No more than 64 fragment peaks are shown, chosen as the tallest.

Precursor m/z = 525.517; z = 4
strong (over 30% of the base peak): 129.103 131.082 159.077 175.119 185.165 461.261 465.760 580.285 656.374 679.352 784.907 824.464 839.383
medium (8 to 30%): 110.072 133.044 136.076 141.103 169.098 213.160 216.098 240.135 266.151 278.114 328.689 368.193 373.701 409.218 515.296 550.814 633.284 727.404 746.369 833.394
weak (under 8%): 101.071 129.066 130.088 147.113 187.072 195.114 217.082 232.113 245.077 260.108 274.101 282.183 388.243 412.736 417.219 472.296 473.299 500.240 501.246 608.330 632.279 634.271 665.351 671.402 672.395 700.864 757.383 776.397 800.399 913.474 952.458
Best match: SADEKPAANDAVLASAAEGRR 0.99
PTMs: none; Calculated monoisotopic mass: 2098.0403 Da; Backbone bonds with an ion: 13 of 20; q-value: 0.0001; From protein: Grp1p (NCU07735, Q7S8Q6); Taxon: Neurospora crassa
Peak identities:
175.119	y1
388.243	y3
373.701	y7++
409.218	y8++
465.760	y9++
515.296	y10++
550.814	y11++
608.330	y12++
665.351	y13++
700.864	y14++
784.907	y16++
913.474	y18++
159.077	b2
274.101	b3
800.399	y8-NH3
776.397	y16-NH3++
131.082	a2
240.135	int. PAA

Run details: This one is from Neurospora crassa. Experimental condition: strain: FGSC 2489; genotype: wild type; medium: Vogel's salts, pre-grown on 2% sucrose; treatment: D-galacturonic acid + L-rhamnose; dose: 1 mM each; time: 2 minute. Protease used: trypsin. The data come from Q Exactive.